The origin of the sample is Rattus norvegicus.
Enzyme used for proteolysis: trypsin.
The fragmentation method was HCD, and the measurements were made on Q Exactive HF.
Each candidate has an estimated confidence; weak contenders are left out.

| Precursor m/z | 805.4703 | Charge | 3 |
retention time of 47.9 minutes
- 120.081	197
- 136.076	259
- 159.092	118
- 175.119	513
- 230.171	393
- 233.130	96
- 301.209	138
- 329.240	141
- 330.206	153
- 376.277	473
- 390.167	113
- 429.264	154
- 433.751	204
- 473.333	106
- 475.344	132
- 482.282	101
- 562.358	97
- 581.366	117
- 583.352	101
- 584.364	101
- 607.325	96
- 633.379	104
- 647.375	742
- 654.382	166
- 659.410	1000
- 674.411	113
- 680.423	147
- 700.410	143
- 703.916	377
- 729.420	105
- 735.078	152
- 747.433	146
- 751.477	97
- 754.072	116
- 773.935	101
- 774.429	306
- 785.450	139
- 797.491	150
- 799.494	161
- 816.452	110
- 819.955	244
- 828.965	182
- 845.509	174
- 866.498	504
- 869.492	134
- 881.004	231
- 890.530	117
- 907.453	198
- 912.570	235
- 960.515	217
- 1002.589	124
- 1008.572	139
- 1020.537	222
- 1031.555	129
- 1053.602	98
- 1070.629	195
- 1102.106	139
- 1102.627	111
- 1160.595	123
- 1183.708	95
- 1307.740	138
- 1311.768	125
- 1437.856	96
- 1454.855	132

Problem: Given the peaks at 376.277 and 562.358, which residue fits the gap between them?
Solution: Taking the difference yields 186.081, in agreement with tryptophan (W), residue mass 186.079.

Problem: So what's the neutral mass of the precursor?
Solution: Subtract 1.00728 from the m/z and multiply the result by 3: 2413.389 Da.

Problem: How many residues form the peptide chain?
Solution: Length: 14 residues.

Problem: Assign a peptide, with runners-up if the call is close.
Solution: [TMT6plex]-K[TMT6plex]ALC[Carbamidomethyl]SFQIYSVPWK[TMT6plex] [high]

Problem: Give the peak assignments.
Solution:
| m/z | ion |
|---|---|
| 120.081 | immonium F |
| 136.076 | immonium Y |
| 159.092 | immonium W |
| 230.171 | whole tag |
| 330.206 | y3++ |
| 376.277 | y1 |
| 562.358 | y2 |
| 583.352 | b6++ |
| 647.375 | b7++ |
| 659.410 | y3 |
| 703.916 | b8++ |
| 785.450 | b9++ |
| 819.955 | b10-H2O++ |
| 828.965 | b10++ |
| 845.509 | y5 |
| 869.492 | b11-H2O++ |
| 1008.572 | y6 |

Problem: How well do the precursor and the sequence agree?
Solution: The theoretical value, m/z 805.4673, yields a relative error of +3.7 ppm.

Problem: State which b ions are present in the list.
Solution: b6, b7, b8, b9 and b10.

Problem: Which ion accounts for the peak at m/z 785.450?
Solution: The ion at m/z 785.450 is b9++, corresponding to the first 9 residues (KALCSFQIY), charge 2+.